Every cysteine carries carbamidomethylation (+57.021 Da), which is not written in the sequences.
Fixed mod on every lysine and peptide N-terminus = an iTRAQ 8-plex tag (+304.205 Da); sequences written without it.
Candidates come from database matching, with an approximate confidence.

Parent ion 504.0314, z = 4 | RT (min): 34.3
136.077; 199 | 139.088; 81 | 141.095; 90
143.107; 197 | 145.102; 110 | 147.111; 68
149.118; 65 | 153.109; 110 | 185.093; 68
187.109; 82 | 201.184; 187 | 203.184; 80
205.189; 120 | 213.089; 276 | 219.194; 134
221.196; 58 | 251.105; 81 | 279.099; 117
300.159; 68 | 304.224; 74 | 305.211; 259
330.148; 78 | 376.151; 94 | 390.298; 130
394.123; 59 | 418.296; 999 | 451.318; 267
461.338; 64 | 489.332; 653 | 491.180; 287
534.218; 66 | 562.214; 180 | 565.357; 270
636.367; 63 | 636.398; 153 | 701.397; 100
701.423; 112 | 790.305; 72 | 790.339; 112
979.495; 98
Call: LAPDYDALDVANK - high
Formula: C76[13C]14H145N21[15N]2O28
Monoisotopic mass: 2012.1040 Da
Precursor mass error: -3.7 ppm
Share of listed intensity explained: 60%
Bond coverage: 7 of 12
Measured neutral mass: 2012.096 Da
Residues whose order the peaks leave open: P3-D4, Y5-D6, A7-V10
Ion assignments: 136.08 [imm Y] | 305.21 [intact tag] | 376.15 [int PDY] | 390.30 [a1] | 394.12 [int DYD] | 418.30 [b1] | 451.32 [y1] | 461.34 [a2] | 489.33 [b2] | 491.18 [int PDYD] | 562.21 [int PDYDA] | 565.36 [y2] | 636.40 [y3] | 701.42 [b4] | 979.50 [b6]

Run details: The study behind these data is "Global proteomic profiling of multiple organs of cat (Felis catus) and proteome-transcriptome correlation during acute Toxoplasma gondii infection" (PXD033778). The sample analysed here came from Felis catus. Tissue lysed in urea/thiourea, trypsin digestion, 8-plex iTRAQ labelling, SCX into 20 fractions, nanoLC on C18, TripleTOF 5600 data-dependent acquisition. Experimental condition: time: 7 days post-infection. The digesting enzyme was trypsin. Run on TripleTOF 5600.